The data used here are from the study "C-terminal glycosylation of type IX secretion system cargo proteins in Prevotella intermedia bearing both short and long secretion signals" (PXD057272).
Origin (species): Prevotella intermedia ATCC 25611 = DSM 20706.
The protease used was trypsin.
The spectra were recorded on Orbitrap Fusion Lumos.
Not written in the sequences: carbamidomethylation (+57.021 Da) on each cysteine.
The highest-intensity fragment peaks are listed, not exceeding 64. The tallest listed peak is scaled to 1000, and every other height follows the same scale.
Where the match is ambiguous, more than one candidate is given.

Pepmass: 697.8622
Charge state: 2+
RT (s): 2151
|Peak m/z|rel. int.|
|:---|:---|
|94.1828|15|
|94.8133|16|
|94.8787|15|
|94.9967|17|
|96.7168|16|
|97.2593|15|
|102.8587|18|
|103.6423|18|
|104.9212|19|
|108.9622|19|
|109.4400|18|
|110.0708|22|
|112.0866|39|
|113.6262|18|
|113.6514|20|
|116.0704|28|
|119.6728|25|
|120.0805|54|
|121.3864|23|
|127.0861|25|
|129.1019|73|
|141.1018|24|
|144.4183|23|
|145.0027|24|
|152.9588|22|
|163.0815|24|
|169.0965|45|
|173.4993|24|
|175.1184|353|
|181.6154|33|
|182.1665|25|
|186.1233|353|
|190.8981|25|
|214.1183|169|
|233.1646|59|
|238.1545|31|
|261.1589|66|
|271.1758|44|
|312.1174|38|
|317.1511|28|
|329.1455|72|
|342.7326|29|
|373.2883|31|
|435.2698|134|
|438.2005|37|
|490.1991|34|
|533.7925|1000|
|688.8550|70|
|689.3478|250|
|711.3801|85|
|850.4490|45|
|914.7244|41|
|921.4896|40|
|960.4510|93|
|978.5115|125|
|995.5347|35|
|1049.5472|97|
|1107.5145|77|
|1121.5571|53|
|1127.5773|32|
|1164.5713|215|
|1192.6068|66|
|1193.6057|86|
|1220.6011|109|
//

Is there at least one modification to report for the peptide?
No, none.

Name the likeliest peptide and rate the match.
NVDAGARFEFLR - confident, 99%

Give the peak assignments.
112.09 [Imm-R-NH3], 120.08 [Imm-F], 175.12 [y1], 186.12 [a2], 214.12 [b2], 233.16 [FL-CO internal], 261.16 [FL internal], 271.18 [y2-NH3], 312.12 [b3-NH3], 329.15 [b3], 435.27 [y3], 533.79 [y9 2+], 688.86 [prec-H2O 2+], 689.35 [prec-NH3 2+], 711.38 [y5], 850.45 [y6-NH3], 921.49 [y7-NH3], 960.45 [b9], 978.51 [y8-NH3], 995.53 [y8], 1049.55 [y9-NH3], 1107.51 [b10], 1164.57 [y10-NH3], 1192.61 [a11], 1193.61 [a11 isotope], 1220.60 [b11]

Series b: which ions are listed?
b2, b3, b9, b10 and b11.

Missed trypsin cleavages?
Uncut after R7; total 1.